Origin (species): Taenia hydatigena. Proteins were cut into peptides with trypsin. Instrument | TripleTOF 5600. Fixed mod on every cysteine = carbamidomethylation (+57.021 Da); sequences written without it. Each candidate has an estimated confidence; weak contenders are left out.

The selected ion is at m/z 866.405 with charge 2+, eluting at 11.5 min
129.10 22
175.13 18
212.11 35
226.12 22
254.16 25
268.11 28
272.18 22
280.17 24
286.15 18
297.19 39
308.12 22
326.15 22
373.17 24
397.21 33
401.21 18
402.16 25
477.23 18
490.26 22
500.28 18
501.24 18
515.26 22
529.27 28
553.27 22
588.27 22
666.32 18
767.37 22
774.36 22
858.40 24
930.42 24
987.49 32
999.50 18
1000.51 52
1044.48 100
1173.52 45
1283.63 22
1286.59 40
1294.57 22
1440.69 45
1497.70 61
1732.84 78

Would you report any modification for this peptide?
Negative.

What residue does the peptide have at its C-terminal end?
It is arginine (R).

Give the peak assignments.
y4 = 529.27; y5 = 666.32; y6 = 767.37; y7 = 930.42; y9 = 1044.48; y10 = 1173.52; y11 = 1286.59; y13 = 1440.69; y14 = 1497.70; y2-NH3 = 286.15

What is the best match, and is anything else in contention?
AYGPGLEGGYTHEPQR - 99%

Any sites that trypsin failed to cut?
Missed sites: 0.

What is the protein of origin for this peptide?
Filamin-A (TcWFU_001143, A0ABR4QJZ7, Taenia crassiceps), residues 1248 to 1263; number of other genes with the same peptide: 1.

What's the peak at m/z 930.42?
The peak at m/z 930.42 is y7: the last 7 residues (YTHEPQR), charge 1+.

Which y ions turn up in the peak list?
y4, y5, y6, y7, y9, y10, y11, y13 and y14.